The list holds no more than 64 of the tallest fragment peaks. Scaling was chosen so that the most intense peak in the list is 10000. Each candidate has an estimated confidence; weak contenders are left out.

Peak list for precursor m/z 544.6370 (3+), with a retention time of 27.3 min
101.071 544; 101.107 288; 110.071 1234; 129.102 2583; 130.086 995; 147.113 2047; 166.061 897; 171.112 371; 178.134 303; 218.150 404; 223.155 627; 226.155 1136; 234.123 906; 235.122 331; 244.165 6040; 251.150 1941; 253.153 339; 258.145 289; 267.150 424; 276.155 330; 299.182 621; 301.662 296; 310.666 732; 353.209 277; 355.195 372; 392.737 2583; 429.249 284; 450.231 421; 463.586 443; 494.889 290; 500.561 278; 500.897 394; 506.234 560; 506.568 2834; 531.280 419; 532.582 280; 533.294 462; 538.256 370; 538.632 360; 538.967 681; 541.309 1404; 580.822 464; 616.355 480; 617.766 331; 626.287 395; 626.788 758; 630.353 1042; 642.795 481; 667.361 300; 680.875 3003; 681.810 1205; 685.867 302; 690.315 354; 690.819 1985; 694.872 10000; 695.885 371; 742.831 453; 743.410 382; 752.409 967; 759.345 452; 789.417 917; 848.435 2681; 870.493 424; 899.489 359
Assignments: 101.107 K immonium; 110.071 H immonium; 129.102 y1-H2O; 130.086 y1-NH3; 147.113 y1; 226.155 y2-H2O; 244.165 y2; 258.145 b5-H2O++; 267.150 b5++; 299.182 b3; 301.662 b6-H2O++; 310.666 b6++; 355.195 y3-H2O; 392.737 y7++; 531.280 b10++; 533.294 b5; 538.632 precursor-H2O+++; 538.967 precursor-H2O+++ isotope; 580.822 b11++; 630.353 b12++; 667.361 y12++; 685.867 b13-H2O++; 694.872 b13++; 848.435 b8; 899.489 y8
Peptide: AARPHSIDGRVVEPK
How sure: near certain, 99%
Error: -0.7 ppm
Intensity explained: 57%
Protein: Heterogeneous nuclear ribonucleoproteins A2/B1 (HNRNPA2B1, P22626)
Residues: 80-94
Protein's organism: Homo sapiens
Observed mass: 1630.889 Da
Cleavage: one end was not made by the enzyme
Order not fixed by the main ion series: A1-R3, P4-H5, G9-R10

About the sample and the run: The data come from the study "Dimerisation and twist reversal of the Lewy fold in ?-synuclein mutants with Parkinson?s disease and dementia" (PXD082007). The sample material stems from Homo sapiens. Experimental condition: material: brain; extract: sarkosyl-insoluble fraction; method: label-free LC-MS/MS, Q Exactive Plus. Protease: trypsin. The spectra were recorded with HCD fragmentation.